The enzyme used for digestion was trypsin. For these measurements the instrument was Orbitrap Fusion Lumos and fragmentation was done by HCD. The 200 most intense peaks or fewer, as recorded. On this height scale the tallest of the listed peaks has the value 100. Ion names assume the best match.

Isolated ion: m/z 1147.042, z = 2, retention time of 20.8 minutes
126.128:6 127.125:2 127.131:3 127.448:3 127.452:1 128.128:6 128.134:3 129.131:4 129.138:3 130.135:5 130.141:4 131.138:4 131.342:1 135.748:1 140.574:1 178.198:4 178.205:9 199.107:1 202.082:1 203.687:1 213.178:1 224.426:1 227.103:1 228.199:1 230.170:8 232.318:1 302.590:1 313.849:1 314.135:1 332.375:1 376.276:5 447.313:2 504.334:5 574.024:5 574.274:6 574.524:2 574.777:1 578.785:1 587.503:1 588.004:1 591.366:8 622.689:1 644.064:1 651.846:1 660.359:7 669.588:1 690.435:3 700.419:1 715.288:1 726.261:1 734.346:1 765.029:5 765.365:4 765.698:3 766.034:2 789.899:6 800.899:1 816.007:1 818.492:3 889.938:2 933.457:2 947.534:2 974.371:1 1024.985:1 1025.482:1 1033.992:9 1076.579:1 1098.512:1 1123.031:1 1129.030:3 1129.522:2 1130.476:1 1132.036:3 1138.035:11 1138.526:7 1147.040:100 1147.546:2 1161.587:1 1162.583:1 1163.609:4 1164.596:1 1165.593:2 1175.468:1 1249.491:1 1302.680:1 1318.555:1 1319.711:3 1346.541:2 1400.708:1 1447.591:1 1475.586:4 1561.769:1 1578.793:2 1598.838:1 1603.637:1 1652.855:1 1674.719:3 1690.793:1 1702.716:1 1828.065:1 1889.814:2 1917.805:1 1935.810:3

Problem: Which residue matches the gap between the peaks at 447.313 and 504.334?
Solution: Delta = 57.021; match: glycine (G) (residue mass 57.021).

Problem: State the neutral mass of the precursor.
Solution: Applying (m/z − 1.00728) × 2 yields 2292.069 Da.

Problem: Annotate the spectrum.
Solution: y1 +K[TMT6plex] 376.28; y2 +A 447.31; y3 +G 504.33; y4 +S 591.37; y5 +V 690.44; y6 +Q 818.49; y7 +E 947.53; y8 +E 1076.58; y9 +S 1163.61; y10 +R 1319.71; y10++ 660.36; y13 +GSD 1578.79; y13++ 789.90; y15++ +AE 889.94; y16++ +S 933.46; y18++ +SN 1033.99; y19++ +E 1098.51; b2 +PE 227.10; b3 +S 314.14; b7 715.29; b10 +GSD 974.37; b11 +R 1130.48; b13 +SE 1346.54; b14 +E 1475.59; b15 +Q 1603.64; b16 +V 1702.72; b19 +SGA 1917.81; y10-NH3 1302.68; y10-NH3++ 651.85; y13-NH3 1561.77; y14-NH3 1690.79; y18-H2O++ 1024.99; a2 199.11; a13 1318.56; a14 1447.59; a16 1674.72; a19 1889.81; parent-H2O++ 1138.04; parent++ 1147.04; int(SN) 202.08; cleaved tag 230.17; reporter 126.13; reporter 127.13; reporter 127.13; reporter 128.13; reporter 128.13; reporter 129.13; reporter 129.14; reporter 130.14; reporter 130.14; reporter 131.14; y18-H2O++ iso1 1025.48; parent++ iso1 1147.55

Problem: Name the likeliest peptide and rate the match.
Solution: PESNSAEGSDRSEEQVSGAK[TMT6plex] (confident, 99%)

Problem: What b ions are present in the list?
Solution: b2, b3, b7, b10, b11, b13, b14, b15, b16 and b19.